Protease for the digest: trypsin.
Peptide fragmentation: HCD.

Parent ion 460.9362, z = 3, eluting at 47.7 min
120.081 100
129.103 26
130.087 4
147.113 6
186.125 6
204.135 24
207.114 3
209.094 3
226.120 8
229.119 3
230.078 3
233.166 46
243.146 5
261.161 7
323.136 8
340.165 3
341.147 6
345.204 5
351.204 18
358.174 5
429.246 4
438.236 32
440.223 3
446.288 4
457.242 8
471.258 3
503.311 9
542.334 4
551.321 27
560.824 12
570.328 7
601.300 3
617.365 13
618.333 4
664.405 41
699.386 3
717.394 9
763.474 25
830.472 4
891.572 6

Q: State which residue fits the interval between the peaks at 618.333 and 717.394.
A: Measured gap 99.061 versus residue mass 99.068: a match to valine (V).

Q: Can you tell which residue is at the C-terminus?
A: Lysine [K].

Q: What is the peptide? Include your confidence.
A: FLDNKVLLSFGK
Est. probability: 99%
Lower-ranked matches: none found

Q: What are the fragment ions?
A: 147.113 = y1, 204.135 = y2, 351.204 = y3, 438.236 = y4, 551.321 = y5, 664.405 = y6, 763.474 = y7, 891.572 = y8, 446.288 = y8^2+, 503.311 = y9^2+, 560.824 = y10^2+, 617.365 = y11^2+, 261.161 = b2, 618.333 = b5, 717.394 = b6, 129.103 = y1-H2O, 130.087 = y1-NH3, 186.125 = y2-H2O, 358.174 = b3-H2O, 601.300 = b5-NH3, 699.386 = b6-H2O, 233.166 = a2, 229.119 = int. LD, 230.078 = int. DN, 243.146 = int. NK, 457.242 = int. DNKV, 471.258 = int. LDNK, 120.081 = imm(F)

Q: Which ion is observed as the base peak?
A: The identity of the m/z 120.081 peak is imm(F): the immonium ion of phenylalanine.